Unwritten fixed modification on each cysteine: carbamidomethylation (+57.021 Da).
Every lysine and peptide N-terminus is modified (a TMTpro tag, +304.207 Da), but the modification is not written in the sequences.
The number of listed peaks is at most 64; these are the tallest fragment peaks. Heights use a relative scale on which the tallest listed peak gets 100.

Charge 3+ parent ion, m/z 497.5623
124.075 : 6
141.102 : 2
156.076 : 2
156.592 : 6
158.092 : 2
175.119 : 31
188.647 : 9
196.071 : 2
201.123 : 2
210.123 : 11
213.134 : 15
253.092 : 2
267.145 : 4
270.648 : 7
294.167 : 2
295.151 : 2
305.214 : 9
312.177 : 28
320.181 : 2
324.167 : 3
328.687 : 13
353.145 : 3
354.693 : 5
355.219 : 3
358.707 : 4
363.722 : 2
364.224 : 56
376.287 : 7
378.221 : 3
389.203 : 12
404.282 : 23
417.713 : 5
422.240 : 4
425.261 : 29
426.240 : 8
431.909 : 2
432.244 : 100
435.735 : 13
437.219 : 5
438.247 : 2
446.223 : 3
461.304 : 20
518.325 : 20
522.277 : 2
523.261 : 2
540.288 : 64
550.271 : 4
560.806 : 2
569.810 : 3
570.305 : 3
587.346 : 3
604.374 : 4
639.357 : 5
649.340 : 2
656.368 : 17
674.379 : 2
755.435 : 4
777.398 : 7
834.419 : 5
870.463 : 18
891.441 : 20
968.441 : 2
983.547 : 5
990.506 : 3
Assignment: VGGS[Phospho]S[Phospho]VDLHR (almost certain, 99%)
Formula: C50[13C]7H98N16[15N]2O24P2; Calculated monoisotopic mass: 1489.6652 Da; Error: -0.1 ppm; Bond coverage: 8 of 9; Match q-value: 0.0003; Protein's organism: Homo sapiens
Annotated peaks:
175.12 y1
312.18 y2
156.59 y2++
425.26 y3
213.13 y3++
540.29 y4
270.65 y4++
639.36 y5
320.18 y5++
404.28 b1
461.30 b2
518.33 b3
158.09 y1-NH3
294.17 y2-H2O
295.15 y2-NH3
522.28 y4-H2O
523.26 y4-NH3
354.69 y6-H3PO4++
587.35 b4-H3PO4
968.44 b7-H3PO4
376.29 a1
305.21 whole tag

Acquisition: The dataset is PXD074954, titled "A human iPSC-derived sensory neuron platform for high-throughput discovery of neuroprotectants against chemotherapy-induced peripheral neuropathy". organism=Homo sapiens. Conditions of this sample: run type: fraction series; extract: Fe-NTA phosphopeptide enrichment; fraction: 7. Enzyme: trypsin. Spectra were acquired by HCD fragmentation; the instrument was Orbitrap Ascend.